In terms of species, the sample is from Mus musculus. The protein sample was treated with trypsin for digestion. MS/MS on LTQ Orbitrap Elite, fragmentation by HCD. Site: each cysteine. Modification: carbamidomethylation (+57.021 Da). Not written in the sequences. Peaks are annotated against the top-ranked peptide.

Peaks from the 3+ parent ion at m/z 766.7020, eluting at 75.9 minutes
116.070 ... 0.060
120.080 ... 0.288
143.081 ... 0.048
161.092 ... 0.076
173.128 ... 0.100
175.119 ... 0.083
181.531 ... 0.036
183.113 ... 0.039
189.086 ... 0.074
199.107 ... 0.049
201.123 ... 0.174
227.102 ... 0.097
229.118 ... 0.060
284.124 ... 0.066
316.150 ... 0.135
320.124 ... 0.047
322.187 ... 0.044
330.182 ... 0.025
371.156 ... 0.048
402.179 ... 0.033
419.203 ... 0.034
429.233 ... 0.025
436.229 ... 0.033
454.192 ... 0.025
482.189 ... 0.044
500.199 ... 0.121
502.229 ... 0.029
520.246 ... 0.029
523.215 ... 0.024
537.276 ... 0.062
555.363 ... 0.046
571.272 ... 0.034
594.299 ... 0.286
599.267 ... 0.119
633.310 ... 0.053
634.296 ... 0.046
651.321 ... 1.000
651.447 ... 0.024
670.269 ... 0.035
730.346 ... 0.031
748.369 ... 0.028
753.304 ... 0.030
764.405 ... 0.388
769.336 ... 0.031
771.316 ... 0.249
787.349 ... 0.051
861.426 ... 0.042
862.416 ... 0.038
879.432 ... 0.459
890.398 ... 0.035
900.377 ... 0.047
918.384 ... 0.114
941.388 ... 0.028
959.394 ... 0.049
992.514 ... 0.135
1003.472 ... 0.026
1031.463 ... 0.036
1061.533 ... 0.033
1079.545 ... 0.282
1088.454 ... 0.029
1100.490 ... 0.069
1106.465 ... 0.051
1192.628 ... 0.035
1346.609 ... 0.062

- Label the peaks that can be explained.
  175.12,y(1) +R
322.19,y(2) +F
436.23,y(3) +N
537.28,y(4) +T
594.30,y(5) +G
651.32,y(6) +G
764.41,y(7) +L
879.43,y(8) +D
992.51,y(9) +L
1079.55,y(10) +S
1192.63,y(11) +L
189.09,b(2) +ST
787.35,b(8)
959.39,b(10) +GD
1106.47,b(11) +F
419.20,y(3)-NH3
520.25,y(4)-NH3
633.31,y(6)-H2O
634.30,y(6)-NH3
861.43,y(8)-H2O
1061.53,y(10)-H2O
454.19,b(5)-H2O
670.27,b(7)-H2O
769.34,b(8)-H2O
941.39,b(10)-H2O
1088.45,b(11)-H2O
161.09,a(2)
173.13,int(LS-CO)
183.11,int(LS-H2O)
199.11,int(TP)
201.12,int(LS)
227.10,int(PE)
229.12,int(EV)
284.12,int(PEG)
316.15,int(SEV)
320.12,int(GDF)
371.16,int(PEGS)
429.23,int(LSLD)
500.20,int(PEGSE)
599.27,int(PEGSEV)
120.08,imm(F)

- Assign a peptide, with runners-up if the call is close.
  STPEGSEVGDFLSLDLGGTNFR
Estimated probability: 99%